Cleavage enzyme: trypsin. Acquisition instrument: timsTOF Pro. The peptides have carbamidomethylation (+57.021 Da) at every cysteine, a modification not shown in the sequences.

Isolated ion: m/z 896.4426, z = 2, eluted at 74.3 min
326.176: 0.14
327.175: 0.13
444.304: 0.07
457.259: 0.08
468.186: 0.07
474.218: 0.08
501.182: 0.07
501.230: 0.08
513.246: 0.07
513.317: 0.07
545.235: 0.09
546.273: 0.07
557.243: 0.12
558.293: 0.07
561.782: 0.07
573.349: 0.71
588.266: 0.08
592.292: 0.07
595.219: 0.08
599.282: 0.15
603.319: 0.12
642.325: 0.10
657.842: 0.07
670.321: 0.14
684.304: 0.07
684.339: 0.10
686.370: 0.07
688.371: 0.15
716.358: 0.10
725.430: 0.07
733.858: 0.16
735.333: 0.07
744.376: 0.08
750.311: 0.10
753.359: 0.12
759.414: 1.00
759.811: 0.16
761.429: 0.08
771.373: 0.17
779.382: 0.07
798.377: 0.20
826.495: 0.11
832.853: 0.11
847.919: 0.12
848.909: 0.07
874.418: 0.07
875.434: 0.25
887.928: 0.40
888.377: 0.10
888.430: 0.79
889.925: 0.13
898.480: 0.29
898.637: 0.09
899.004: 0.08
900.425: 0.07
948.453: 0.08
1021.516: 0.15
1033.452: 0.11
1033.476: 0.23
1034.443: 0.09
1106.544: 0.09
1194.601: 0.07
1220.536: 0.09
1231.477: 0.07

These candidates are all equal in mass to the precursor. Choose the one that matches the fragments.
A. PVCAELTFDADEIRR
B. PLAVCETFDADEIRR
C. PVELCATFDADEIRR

Choice C, PVELCATFDADEIRR.

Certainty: 99%
Fragment matches:
mz,ion
326.18,b3+
444.30,y3+
561.78,y9++
573.35,y4+
599.28,b5+
670.32,b6+
688.37,y5+
733.86,y12++
753.36,b7-H2O+
759.41,y6+
771.37,b7+
798.38,y13++
847.92,y14++
887.93,p-NH3++
888.43,p-NH3++ 13C
900.43,b8-H2O+
1021.52,y8+
1033.48,b9+